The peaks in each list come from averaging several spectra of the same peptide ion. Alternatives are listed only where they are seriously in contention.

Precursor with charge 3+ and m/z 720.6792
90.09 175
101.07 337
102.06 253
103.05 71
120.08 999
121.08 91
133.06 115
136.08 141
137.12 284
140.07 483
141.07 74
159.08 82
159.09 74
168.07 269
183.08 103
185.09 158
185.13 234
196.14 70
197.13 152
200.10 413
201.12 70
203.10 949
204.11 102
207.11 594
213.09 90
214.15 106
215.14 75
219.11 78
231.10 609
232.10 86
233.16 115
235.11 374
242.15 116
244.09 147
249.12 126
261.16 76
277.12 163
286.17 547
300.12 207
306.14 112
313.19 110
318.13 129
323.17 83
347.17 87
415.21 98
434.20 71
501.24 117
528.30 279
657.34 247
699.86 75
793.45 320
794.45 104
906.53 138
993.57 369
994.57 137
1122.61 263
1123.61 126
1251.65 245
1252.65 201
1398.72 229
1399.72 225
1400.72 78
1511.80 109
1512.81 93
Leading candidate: TESFAQ[+0.9840]LFEESLK[+0.9840]EIETR[+0.9840]
Match confidence: very likely
Formula: C95H146N20O37
Monoisotopic mass: 2159.0158 Da
Explained intensity: 26%
Bonds covered: 4 of 17
Peak assignments:
90.09 175 ?
101.07 337 ?
102.06 253 ?
103.05 71 ?
120.08 999 imm. F
121.08 91 ?
133.06 115 ?
136.08 141 ?
137.12 284 ?
140.07 483 ?
141.07 74 ?
159.08 82 y1-NH3
159.09 74 ?
168.07 269 ?
183.08 103 ?
185.09 158 ?
185.13 234 ?
196.14 70 ?
197.13 152 ?
200.10 413 ?
201.12 70 ?
203.10 949 a2
204.11 102 ?
207.11 594 ?
213.09 90 b2-H2O
214.15 106 ?
215.14 75 ?
219.11 78 ?
231.10 609 b2
232.10 86 ?
233.16 115 b4++
235.11 374 ?
242.15 116 ?
244.09 147 ?
249.12 126 ?
261.16 76 ?
277.12 163 y2
286.17 547 ?
300.12 207 b3-H2O
306.14 112 ?
313.19 110 ?
318.13 129 b3
323.17 83 ?
347.17 87 ?
415.21 98 ?
434.20 71 ?
501.24 117 y4-H2O
528.30 279 ?
657.34 247 ?
699.86 75 ?
793.45 320 ?
794.45 104 ?
906.53 138 ?
993.57 369 ?
994.57 137 ?
1122.61 263 ?
1123.61 126 ?
1251.65 245 ?
1252.65 201 ?
1398.72 229 ?
1399.72 225 ?
1400.72 78 ?
1511.80 109 ?
1512.81 93 ?

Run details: The sample was prepared from Escherichia coli. Fragmented by HCD. Expect fragment mass errors of up to 0.5 m/z.